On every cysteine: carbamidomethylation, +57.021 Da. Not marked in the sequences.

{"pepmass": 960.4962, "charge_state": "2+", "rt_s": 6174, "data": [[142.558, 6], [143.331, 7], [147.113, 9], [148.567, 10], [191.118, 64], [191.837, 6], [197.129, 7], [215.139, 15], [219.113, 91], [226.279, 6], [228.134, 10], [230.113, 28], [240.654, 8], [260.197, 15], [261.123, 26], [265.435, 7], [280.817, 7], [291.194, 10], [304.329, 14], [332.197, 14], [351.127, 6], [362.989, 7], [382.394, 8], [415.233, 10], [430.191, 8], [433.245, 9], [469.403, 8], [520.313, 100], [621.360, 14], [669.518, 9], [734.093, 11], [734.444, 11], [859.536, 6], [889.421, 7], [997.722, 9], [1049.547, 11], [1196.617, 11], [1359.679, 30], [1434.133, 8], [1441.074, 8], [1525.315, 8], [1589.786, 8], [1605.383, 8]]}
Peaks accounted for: 147.113 is y1 +K; 260.197 is y2 +I; 520.313 is y4 +PY; 621.360 is y5 +T; 734.444 is y6 +L; 1049.547 is y9 +N[Deamidated]AE; 1196.617 is y10 +F; 1359.679 is y11 +Y; 219.113 is b2 +AF; 332.197 is b3 +L; 433.245 is b4 +T; 415.233 is b4-H2O; 191.118 is a2; 197.129 is internal LT-H2O; 215.139 is internal LT; 230.113 is internal TQ; 261.123 is internal PY
Candidate peptides:
1. AFLTQYFN[Deamidated]AELTPYIK, probability 95%
Elemental formula: C93H134N18O26 | Monoisotopic mass: 1918.9717 Da | Measured neutral mass: 1918.978 Da | Stretches of unproven order: A1-F2, N8-E10, P13-Y14

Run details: Digestion: trypsin. Acquisition was done on Q Exactive.